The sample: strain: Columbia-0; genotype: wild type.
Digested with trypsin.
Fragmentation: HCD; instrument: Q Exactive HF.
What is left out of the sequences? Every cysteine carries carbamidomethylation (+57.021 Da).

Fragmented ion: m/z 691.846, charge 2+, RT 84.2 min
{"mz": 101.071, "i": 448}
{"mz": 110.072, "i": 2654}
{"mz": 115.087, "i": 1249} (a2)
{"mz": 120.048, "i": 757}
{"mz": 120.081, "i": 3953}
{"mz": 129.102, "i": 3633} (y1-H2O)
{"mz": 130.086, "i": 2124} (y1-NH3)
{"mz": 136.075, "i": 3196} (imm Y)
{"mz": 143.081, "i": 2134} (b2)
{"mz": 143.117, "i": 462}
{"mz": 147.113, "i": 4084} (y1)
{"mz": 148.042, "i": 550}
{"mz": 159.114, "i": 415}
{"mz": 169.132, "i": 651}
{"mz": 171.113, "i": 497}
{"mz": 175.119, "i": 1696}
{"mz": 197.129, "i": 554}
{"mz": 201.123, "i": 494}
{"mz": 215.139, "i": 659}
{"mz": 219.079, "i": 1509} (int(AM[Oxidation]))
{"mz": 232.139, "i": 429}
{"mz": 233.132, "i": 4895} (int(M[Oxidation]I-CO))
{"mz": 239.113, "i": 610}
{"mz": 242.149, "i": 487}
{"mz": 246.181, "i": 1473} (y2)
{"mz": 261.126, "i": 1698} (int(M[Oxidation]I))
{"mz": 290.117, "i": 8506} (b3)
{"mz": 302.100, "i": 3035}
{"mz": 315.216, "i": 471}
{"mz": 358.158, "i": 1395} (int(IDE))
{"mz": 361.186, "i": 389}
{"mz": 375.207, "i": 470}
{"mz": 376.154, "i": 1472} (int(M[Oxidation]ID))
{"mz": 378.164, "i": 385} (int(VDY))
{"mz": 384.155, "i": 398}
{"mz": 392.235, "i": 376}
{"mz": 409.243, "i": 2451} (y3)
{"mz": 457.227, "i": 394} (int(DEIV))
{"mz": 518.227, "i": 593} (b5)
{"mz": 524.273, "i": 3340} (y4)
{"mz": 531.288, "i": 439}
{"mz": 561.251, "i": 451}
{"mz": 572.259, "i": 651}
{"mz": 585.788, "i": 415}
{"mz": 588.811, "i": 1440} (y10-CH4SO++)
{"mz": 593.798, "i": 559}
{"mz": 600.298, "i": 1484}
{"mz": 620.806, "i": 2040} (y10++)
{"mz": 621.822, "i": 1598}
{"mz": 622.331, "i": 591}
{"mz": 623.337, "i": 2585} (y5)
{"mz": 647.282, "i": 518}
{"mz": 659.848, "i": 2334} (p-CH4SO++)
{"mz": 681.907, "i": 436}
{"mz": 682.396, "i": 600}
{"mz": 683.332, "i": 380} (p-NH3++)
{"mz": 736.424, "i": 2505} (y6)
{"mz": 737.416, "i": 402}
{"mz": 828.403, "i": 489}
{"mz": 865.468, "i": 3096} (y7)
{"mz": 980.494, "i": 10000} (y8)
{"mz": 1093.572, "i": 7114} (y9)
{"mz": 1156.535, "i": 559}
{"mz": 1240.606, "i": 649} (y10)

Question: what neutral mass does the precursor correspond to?
It is 1381.677 Da, since (m/z − 1.00728) × 2 gives that value.

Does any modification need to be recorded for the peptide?
Yes - oxidation on M3.

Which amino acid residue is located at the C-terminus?
K (lysine).

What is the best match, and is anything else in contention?
AAM[Oxidation]IDEIVDYVK
Chance of being right: 0.99

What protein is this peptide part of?
Transcription factor bHLH7 (BHLH7, Q93Y00), residues 186 to 197; number of other genes with the same peptide: 4.